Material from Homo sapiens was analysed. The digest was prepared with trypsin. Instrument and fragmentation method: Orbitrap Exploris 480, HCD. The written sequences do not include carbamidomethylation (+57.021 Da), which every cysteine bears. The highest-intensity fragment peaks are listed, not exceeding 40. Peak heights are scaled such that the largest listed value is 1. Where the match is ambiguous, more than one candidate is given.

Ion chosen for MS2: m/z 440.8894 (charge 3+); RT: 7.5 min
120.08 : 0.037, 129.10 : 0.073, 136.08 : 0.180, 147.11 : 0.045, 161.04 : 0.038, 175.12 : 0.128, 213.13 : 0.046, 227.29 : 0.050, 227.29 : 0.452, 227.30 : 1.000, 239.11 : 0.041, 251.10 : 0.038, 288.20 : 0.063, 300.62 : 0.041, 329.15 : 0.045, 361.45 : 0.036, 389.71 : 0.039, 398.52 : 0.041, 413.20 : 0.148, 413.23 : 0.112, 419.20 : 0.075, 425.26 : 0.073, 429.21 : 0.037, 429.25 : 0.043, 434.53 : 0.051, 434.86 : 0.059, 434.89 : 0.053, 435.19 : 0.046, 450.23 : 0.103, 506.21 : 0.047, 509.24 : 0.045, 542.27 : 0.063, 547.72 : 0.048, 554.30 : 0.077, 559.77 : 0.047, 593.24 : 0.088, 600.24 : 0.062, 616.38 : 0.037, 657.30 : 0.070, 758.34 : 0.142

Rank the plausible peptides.
  KGTYLTDETHR - 99%

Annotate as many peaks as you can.
y1 (175.12); y3 (413.23); y4 (542.27); y5 (657.30); y5(2+) (329.15); y6 (758.34); b4 (450.23); precursor-18(3+) (434.89); imm(Y) (136.08)

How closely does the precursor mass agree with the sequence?
Computed m/z 440.8896, giving -0.5 ppm error.